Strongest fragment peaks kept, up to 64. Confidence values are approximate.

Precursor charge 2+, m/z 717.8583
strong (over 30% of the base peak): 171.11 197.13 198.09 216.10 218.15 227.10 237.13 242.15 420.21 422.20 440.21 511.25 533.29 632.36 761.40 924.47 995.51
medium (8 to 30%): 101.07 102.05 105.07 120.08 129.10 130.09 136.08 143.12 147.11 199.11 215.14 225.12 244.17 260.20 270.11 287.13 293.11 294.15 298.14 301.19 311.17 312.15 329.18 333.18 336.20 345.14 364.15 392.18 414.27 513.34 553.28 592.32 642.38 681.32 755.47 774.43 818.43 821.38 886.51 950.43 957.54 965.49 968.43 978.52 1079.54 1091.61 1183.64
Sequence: QISQ[-17.0265]AYEVLSDAK (prob. 90%)
Formula: C63H99N15O23; Theoretical neutral mass: 1433.7038 Da; Mass error: -1.2 ppm; Cleavages seen: 11 of 12; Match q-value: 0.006; From protein: DnaJ homolog subfamily A member 1 (DNAJA1, P31689); Measured neutral mass: 1433.702 Da; Order not fixed by the main ion series: Q1-I2
Peak annotations: y1+ 147.11, y2+ 218.15, y3+ 333.18, y4+ 420.21, y5+ 533.29, y6+ 632.36, y7+ 761.40, y8+ 924.47, y9+ 995.51, b2+ 242.15, b3+ 329.18, b4+ 440.21, b5+ 511.25, y1-H2O+ 129.10, y1-NH3+ 130.09, b2-NH3+ 225.12, b3-H2O+ 311.17, b3-NH3+ 312.15, b4-H2O+ 422.20, a1+ 101.07, a3+ 301.19, int. SQ[-17.0265]A 270.11, int. YE 293.11, int. AYE 364.15, int. YEV 392.18, immonium E 102.05, immonium Y 136.08

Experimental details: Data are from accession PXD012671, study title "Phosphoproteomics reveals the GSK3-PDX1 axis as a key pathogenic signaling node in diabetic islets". Species in the dataset: Homo sapiens and Mus musculus. Sample details: material: pancreatic islets. For digestion, trypsin was used. Fragmentation by HCD; spectra measured on Q Exactive.